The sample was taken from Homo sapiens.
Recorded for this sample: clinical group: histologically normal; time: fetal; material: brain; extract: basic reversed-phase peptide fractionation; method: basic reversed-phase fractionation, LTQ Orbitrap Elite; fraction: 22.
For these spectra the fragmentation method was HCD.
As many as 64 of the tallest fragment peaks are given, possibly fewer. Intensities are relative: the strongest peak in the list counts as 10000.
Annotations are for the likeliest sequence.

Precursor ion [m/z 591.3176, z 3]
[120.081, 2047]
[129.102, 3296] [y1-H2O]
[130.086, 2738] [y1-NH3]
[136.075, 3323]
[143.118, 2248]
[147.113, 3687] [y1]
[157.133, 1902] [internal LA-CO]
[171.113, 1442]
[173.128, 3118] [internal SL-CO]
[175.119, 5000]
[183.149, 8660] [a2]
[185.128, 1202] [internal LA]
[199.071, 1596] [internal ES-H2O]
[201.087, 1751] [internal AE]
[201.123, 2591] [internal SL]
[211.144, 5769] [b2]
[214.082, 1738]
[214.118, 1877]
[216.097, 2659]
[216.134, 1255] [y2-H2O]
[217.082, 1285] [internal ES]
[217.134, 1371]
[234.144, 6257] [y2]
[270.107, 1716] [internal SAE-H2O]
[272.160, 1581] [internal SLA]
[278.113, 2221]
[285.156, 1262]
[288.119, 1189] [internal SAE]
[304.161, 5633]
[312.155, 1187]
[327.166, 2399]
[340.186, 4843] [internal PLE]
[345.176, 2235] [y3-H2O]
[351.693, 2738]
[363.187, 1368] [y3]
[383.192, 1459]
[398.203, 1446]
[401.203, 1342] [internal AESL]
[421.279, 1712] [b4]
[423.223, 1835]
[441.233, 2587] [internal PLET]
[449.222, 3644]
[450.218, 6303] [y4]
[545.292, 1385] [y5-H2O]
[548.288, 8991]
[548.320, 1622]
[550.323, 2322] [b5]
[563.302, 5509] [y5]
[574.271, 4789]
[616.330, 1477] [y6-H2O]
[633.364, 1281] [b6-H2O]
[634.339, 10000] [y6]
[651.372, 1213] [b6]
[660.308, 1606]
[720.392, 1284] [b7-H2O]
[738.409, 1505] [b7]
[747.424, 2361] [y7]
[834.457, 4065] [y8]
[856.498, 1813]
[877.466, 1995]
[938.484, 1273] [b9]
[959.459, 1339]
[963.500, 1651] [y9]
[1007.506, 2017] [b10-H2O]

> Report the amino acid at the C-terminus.
K = lysine.

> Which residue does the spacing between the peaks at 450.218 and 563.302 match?
Taking the difference yields 113.084, in agreement with leucine or isoleucine (L/I), residue mass 113.084.

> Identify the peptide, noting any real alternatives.
PLPLETSAESLALSESK (firm)